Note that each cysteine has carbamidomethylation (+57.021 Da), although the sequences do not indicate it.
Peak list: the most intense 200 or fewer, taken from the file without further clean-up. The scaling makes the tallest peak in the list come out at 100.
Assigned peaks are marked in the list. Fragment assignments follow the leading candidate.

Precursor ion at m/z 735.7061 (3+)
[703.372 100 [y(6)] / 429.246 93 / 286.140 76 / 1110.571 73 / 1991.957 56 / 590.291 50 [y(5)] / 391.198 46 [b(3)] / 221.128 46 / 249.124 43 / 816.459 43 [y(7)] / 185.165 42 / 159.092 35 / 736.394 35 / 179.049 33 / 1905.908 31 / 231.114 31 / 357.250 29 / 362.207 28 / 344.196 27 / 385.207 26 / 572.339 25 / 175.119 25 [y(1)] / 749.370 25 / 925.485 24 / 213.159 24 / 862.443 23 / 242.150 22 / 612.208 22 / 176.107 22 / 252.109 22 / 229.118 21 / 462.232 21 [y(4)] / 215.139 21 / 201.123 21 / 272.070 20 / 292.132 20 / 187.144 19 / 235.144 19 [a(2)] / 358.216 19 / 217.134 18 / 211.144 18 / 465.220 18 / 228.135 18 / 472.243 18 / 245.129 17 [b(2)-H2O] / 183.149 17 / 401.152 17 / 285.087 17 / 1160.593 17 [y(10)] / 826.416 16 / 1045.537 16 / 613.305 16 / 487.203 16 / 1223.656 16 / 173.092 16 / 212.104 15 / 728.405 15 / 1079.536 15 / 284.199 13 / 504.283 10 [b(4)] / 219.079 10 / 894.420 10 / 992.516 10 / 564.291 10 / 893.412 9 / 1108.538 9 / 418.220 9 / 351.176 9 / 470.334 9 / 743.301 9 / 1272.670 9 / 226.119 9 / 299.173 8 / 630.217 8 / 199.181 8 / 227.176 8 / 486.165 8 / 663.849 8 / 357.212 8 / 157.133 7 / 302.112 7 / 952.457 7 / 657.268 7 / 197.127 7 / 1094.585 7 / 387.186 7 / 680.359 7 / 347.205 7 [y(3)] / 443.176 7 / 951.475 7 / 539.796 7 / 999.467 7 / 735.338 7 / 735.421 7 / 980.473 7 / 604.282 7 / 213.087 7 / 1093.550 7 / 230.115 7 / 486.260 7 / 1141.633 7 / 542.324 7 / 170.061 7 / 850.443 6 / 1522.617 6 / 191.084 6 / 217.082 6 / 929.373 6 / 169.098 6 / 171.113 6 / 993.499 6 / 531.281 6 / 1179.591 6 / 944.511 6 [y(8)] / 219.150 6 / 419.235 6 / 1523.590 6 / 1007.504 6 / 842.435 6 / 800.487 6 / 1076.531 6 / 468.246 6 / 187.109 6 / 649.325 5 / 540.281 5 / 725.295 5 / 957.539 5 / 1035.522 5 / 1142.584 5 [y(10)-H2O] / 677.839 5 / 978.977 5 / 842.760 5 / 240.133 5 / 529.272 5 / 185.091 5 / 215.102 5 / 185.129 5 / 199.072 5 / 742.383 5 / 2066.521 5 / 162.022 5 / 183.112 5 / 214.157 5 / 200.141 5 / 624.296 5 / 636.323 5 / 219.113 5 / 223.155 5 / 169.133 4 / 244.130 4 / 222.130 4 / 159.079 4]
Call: YVQLPSEEVDTQLLQDATR
Conf.: confident
Competing matches: none
PTMs: none
Calculated mass: 2204.0961 Da
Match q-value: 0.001
Species: Nematostella vectensis
Order not fixed by the main ion series: Y1-Q3, P5-V9, D10-T11, A17-T18

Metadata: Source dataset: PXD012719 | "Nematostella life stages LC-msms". The sample material stems from Nematostella vectensis. The digestion used trypsin. Instrument of acquisition: Q Exactive. Note that fragments of known charge are reported as if singly charged.